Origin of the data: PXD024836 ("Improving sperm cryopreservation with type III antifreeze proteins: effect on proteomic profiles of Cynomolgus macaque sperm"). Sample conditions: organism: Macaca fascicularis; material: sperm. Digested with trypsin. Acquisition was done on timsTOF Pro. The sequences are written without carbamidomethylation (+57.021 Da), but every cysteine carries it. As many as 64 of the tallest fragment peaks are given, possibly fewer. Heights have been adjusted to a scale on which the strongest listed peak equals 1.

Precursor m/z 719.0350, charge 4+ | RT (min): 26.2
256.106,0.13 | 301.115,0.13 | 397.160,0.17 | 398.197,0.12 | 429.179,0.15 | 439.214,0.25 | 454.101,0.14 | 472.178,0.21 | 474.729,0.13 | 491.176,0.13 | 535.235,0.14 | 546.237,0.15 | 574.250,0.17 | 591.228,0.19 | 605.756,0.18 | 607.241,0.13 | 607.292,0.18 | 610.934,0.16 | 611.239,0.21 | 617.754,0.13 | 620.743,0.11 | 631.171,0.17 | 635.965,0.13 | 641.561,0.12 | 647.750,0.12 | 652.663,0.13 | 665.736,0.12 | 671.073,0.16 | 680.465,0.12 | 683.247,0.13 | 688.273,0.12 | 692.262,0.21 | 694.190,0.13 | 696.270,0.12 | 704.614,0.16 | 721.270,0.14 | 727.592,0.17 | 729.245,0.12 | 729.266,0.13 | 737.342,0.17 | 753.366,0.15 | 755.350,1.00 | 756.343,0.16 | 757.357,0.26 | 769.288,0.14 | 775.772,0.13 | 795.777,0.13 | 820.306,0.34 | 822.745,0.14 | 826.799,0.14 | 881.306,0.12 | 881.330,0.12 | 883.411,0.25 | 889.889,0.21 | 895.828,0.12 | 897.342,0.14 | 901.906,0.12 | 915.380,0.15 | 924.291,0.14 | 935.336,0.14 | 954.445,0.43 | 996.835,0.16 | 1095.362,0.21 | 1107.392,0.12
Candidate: GKDTCEEDCPGSTMGYMAQSTQYEK
Confidence: 0.90
Formula: C115H177N31O47S4 | Monoisotopic mass: 2872.1296 Da | Cleavages seen: 7 of 24 | Precursor neutral mass: 2872.111 Da | Order not fixed by the main ion series: G1-E7, P10-M17, S20-Q22, Y23-K25
Assignments:
256.106,0.13 unassigned | 301.115,0.13 unassigned | 397.160,0.17 unassigned | 398.197,0.12 unassigned | 429.179,0.15 unassigned | 439.214,0.25 y3 | 454.101,0.14 unassigned | 472.178,0.21 unassigned | 474.729,0.13 unassigned | 491.176,0.13 unassigned | 535.235,0.14 unassigned | 546.237,0.15 unassigned | 574.250,0.17 unassigned | 591.228,0.19 unassigned | 605.756,0.18 unassigned | 607.241,0.13 unassigned | 607.292,0.18 unassigned | 610.934,0.16 unassigned | 611.239,0.21 unassigned | 617.754,0.13 unassigned | 620.743,0.11 unassigned | 631.171,0.17 unassigned | 635.965,0.13 unassigned | 641.561,0.12 unassigned | 647.750,0.12 unassigned | 652.663,0.13 unassigned | 665.736,0.12 unassigned | 671.073,0.16 unassigned | 680.465,0.12 unassigned | 683.247,0.13 unassigned | 688.273,0.12 unassigned | 692.262,0.21 unassigned | 694.190,0.13 unassigned | 696.270,0.12 unassigned | 704.614,0.16 unassigned | 721.270,0.14 unassigned | 727.592,0.17 unassigned | 729.245,0.12 unassigned | 729.266,0.13 unassigned | 737.342,0.17 y6-H2O | 753.366,0.15 unassigned | 755.350,1.00 y6 | 756.343,0.16 unassigned | 757.357,0.26 unassigned | 769.288,0.14 unassigned | 775.772,0.13 b14-H2O 2+ | 795.777,0.13 unassigned | 820.306,0.34 b7 | 822.745,0.14 unassigned | 826.799,0.14 unassigned | 881.306,0.12 unassigned | 881.330,0.12 unassigned | 883.411,0.25 y7 | 889.889,0.21 y16 2+ | 895.828,0.12 unassigned | 897.342,0.14 unassigned | 901.906,0.12 unassigned | 915.380,0.15 unassigned | 924.291,0.14 unassigned | 935.336,0.14 b8 | 954.445,0.43 y8 | 996.835,0.16 unassigned | 1095.362,0.21 b9 | 1107.392,0.12 unassigned